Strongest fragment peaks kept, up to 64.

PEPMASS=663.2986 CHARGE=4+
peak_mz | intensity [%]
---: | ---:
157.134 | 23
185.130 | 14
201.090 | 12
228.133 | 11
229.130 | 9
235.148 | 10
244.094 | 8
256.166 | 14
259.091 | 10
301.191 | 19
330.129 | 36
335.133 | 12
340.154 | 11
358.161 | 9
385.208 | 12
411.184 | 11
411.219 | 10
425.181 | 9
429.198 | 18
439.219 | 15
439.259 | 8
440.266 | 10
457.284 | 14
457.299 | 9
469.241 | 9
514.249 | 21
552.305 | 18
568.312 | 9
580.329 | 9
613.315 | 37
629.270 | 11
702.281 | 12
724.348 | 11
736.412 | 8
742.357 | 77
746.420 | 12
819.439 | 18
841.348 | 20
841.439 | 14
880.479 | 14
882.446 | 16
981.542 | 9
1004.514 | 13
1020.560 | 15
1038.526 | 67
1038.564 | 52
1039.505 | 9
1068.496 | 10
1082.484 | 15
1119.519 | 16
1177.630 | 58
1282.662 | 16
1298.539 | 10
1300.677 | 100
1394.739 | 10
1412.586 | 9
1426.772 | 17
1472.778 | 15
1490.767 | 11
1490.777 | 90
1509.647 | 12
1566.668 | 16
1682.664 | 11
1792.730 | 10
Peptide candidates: {"ALAEEVEVQDGPNDDGEM[Oxidation]FMRPGK": "low", "ALAEEVEVQDGPNDDGEMFM[Oxidation]RPGK": "low"}
Protein match: Cytochrome c1, heme protein, mitochondrial (Cyc1, Q9D0M3); Residues: 147-170
Annotated peaks (top candidate): {"157.134": "a2", "185.130": "b2", "256.166": "b3", "301.191": "y3", "330.129": "internal AEE", "358.161": "internal EEV", "385.208": "b4", "429.198": "internal AEEV", "440.266": "y4-NH3", "457.284": "y4", "514.249": "b5", "613.315": "b6", "724.348": "b7-H2O", "742.357": "b7", "841.348": "y15++", "841.439": "b8", "882.446": "y7", "1068.496": "y9", "1119.519": "y10-CH4SO", "1298.539": "y11", "1412.586": "y12", "1509.647": "y13", "1566.668": "y14", "1792.730": "y16-NH3"}

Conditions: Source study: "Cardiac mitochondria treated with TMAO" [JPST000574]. The sample under study is from Mus musculus. The study asks whether trimethylamine N-oxide (TMAO), elevated when brown adipose tissue fails in heart failure, impairs cardiac mitochondria. Cardiac mitochondrial fractions from wild-type mice infused with TMAO or PBS were separated by SDS-PAGE; each lane was cut into 7 gel sections and each section digested and injected in duplicate. The sample: run type: fraction series; material: cardiac mitochondria; extract: SDS-PAGE in-gel tryptic digest. The peptides come from proteins digested with trypsin. Mass spectrometer: TripleTOF 5600.